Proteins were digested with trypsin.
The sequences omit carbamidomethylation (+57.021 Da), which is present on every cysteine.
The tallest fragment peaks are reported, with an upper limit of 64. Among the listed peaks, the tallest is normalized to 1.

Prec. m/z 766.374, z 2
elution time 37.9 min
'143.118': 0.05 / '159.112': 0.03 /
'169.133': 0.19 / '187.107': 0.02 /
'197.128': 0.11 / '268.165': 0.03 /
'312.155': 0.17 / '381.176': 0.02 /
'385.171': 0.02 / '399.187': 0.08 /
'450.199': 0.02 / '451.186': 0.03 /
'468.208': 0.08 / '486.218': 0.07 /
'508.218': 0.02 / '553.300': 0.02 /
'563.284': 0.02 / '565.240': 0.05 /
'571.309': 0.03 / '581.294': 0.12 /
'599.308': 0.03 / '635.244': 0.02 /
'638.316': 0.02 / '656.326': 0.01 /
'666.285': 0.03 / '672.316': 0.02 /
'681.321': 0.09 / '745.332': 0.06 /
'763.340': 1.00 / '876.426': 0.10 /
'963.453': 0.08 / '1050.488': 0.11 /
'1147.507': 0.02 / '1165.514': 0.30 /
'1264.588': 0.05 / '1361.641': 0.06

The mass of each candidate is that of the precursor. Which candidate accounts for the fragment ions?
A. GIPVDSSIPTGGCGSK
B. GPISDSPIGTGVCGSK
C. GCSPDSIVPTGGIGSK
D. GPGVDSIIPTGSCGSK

A (GIPVDSSIPTGGCGSK). Matched b and y ions stand at 13 for A, 2 for B, 0 for C and 0 for D.

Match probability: 99%
Assignments:
* 763.34 = y8
* 1165.51 = y12
* 169.13 = int. PV-CO
* 312.16 = int. PVD
* 1050.49 = y11
* 197.13 = int. PV
* 876.43 = y9
* 681.32 = y14(2+)
* 963.45 = y10
* 399.19 = int. PVDS
* 486.22 = int. PVDSS
* 1361.64 = y14
* 745.33 = y8-H2O
* 143.12 = a2
* 1264.59 = y13
* 565.24 = y6
* 666.29 = y7
* 599.31 = int. PVDSSI
* 268.17 = b3
* 508.22 = y5
* 1147.51 = y12-H2O
* 672.32 = y14-H2O(2+)
* 638.32 = b7-H2O
* 656.33 = b7